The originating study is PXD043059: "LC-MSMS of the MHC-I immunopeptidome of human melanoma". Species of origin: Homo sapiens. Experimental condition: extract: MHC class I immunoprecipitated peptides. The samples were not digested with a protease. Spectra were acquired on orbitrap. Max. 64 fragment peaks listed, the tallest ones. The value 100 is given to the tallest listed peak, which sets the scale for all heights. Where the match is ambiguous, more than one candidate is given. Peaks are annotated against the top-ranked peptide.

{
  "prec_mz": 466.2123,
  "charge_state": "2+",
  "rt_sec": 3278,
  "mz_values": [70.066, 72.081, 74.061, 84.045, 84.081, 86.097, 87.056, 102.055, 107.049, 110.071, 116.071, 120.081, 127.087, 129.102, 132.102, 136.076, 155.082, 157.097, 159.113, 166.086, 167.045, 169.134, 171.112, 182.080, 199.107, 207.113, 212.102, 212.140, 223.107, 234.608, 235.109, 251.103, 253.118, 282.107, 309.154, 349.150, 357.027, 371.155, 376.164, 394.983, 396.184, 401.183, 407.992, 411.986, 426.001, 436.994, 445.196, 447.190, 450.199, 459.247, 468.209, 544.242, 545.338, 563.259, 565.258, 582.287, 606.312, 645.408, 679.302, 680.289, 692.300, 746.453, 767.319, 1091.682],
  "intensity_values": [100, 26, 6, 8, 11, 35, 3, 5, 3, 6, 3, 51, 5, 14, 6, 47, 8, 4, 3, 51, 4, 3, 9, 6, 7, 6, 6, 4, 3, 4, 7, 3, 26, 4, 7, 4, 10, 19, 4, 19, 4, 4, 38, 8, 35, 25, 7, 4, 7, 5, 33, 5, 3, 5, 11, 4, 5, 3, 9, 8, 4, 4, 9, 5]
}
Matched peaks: 166.09: y1 +F, 253.12: y2 +S, 199.11: b2 +PT, 371.16: b4 +DG, 468.21: b5 +P, 565.26: b6 +P, 679.30: b7 +N, 235.11: y2-H2O, 349.15: y3-H2O, 447.19: y4-NH3, 544.24: y5-NH3, 450.20: b5-H2O, 171.11: a2, 127.09: GP-CO internal, 155.08: GP internal, 212.10: PN internal, 309.15: PPN internal, 396.18: PPNS internal, 70.07: immonium P, 74.06: immonium T, 87.06: immonium N, 120.08: immonium F
Likeliest peptide: PTDGPPNSF
Reliability: confident, 99%
PTMs: none
Precursor mass error: +1.9 ppm
Explained intensity: 48%
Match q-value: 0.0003
Protein: F-box/WD repeat-containing protein 11 (FBXW11, Q9UKB1)
Residues: 196-204